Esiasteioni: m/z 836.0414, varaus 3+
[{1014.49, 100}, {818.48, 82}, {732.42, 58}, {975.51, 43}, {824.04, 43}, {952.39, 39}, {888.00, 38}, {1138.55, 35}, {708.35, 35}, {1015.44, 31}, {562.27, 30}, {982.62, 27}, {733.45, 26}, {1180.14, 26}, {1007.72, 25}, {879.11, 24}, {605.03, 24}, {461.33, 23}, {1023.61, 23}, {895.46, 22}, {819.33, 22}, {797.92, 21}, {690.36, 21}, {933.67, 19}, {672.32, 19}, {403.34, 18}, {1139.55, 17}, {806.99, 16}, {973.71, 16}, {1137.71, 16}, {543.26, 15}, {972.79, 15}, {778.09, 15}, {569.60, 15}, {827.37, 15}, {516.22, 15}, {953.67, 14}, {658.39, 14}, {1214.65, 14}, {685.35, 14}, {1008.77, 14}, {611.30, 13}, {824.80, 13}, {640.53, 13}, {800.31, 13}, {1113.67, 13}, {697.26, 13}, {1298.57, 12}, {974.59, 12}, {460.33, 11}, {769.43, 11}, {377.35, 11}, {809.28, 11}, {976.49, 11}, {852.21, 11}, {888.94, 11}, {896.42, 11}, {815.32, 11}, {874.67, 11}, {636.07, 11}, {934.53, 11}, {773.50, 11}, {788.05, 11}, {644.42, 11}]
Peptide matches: {"GSSDFFYNHGWAGQGYGLTGTQR": "90%"}
PTMs: none
Monoisotopic mass: 2505.1098 Da
Mass error: -3.0 ppm
Matched intensity: 36%
Bond coverage: 9 of 22
Measured neutral mass: 2505.102 Da
Residues the ladder does not order: G1-F6, N8-W11, G13-Q14, G17-L18, G20-R23
Fragment matches:
[{1014.49, 100} = b19-H2O(2+), {818.48, 82} = none, {732.42, 58} = y7, {975.51, 43} = none, {824.04, 43} = none, {952.39, 39} = y9, {888.00, 38} = b16(2+), {1138.55, 35} = none, {708.35, 35} = none, {1015.44, 31} = none, {562.27, 30} = y5, {982.62, 27} = none, {733.45, 26} = y7 13C, {1180.14, 26} = none, {1007.72, 25} = none, {879.11, 24} = none, {605.03, 24} = y12(2+), {461.33, 23} = y4, {1023.61, 23} = b19(2+), {895.46, 22} = y8, {819.33, 22} = none, {797.92, 21} = none, {690.36, 21} = none, {933.67, 19} = y17(2+), {672.32, 19} = none, {403.34, 18} = none, {1139.55, 17} = none, {806.99, 16} = none, {973.71, 16} = none, {1137.71, 16} = none, {543.26, 15} = none, {972.79, 15} = none, {778.09, 15} = b14(2+), {569.60, 15} = y11(2+), {827.37, 15} = none, {516.22, 15} = none, {953.67, 14} = none, {658.39, 14} = y6-NH3, {1214.65, 14} = none, {685.35, 14} = b12(2+), {1008.77, 14} = none, {611.30, 13} = none, {824.80, 13} = none, {640.53, 13} = none, {800.31, 13} = none, {1113.67, 13} = none, {697.26, 13} = none, {1298.57, 12} = b11, {974.59, 12} = none, {460.33, 11} = none, {769.43, 11} = none, {377.35, 11} = none, {809.28, 11} = none, {976.49, 11} = none, {852.21, 11} = y16(2+), {888.94, 11} = none, {896.42, 11} = y8 13C, {815.32, 11} = none, {874.67, 11} = none, {636.07, 11} = none, {934.53, 11} = none, {773.50, 11} = none, {788.05, 11} = none, {644.42, 11} = none]

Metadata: The study covers Bathymodiolus thermophilus and Bathymodiolus azoricus. The sample: material: gill tissue. Proteolytic enzyme: trypsin. Expect fragment mass errors of up to 0.5 m/z.